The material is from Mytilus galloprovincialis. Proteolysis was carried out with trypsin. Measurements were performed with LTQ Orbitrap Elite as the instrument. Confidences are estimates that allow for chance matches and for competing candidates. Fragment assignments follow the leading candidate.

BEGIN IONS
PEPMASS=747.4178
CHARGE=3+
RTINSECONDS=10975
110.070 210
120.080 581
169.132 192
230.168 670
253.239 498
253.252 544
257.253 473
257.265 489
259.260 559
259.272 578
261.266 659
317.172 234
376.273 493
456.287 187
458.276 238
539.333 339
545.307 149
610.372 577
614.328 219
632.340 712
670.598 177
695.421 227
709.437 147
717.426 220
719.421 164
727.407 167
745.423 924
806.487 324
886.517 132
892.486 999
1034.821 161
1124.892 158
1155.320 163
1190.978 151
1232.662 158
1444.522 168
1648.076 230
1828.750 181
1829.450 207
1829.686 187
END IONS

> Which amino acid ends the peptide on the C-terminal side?
K = lysine.

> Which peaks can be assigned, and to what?
y1 = 376.273 | y2 = 539.333 | y3 = 610.372 | y4 = 709.437 | y5 = 806.487 | b2 = 458.276 | b3 = 545.307 | b4 = 632.340 | b5 = 745.423 | b6 = 892.486 | b4-18 = 614.328 | b5-18 = 727.407 | a5 = 717.426 | imm. F = 120.080 | intact tag = 230.168

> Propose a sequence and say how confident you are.
1) (tmt)-DLSSIFILDNSPVAYK(tmt), confident

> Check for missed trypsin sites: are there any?
No, none.

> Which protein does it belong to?
protein-serine/threonine phosphatase (MGAL_10B070379, A0A8B6F651), residues 177 to 192.

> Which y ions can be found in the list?
y1, y2, y3, y4 and y5.

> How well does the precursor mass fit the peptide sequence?
Since the calculated m/z is 747.4241, the error works out to -8.5 ppm.